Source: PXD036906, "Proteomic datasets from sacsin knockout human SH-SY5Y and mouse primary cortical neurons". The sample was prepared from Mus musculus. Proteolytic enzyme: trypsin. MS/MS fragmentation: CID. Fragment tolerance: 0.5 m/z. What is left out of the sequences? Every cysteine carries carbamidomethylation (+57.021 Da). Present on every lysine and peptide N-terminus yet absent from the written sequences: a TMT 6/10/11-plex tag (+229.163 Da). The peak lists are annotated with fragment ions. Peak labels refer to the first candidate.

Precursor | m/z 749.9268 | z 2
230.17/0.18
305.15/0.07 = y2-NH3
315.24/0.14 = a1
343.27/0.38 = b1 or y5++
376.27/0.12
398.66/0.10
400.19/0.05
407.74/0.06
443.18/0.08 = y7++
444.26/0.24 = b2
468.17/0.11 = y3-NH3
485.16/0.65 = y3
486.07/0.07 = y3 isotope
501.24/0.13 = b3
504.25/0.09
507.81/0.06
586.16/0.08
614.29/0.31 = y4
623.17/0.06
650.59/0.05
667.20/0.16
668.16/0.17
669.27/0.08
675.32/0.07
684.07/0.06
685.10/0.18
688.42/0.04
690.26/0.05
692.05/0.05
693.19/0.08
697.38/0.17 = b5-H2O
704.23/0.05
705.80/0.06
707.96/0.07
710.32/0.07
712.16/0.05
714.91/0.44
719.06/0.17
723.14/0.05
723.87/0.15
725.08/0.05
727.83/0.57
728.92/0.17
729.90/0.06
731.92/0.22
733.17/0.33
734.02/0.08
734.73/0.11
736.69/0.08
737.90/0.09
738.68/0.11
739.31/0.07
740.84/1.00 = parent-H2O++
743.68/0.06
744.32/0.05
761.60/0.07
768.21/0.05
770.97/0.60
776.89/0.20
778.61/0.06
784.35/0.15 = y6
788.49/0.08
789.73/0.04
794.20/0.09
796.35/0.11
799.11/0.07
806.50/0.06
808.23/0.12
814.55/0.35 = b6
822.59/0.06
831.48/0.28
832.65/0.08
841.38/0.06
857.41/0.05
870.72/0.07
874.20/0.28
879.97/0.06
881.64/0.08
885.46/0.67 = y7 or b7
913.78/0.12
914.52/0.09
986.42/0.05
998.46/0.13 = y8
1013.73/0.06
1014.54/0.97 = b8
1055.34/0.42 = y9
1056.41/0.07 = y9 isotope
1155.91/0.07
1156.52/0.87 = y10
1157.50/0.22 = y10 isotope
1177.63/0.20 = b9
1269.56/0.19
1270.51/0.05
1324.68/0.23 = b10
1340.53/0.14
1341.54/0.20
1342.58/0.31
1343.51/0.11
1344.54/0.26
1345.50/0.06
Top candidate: LTGLTVAEYFR (prob. 0.99)
Molecular formula: C67[13C]4H112N15[15N]O19; Error: -0.2 ppm; Explained intensity: 45%; Source protein: ATP synthase F(1) complex catalytic subunit beta, mitochondrial (Atp5f1b, P56480); Species: Mus musculus; Order not shown by the fragments: none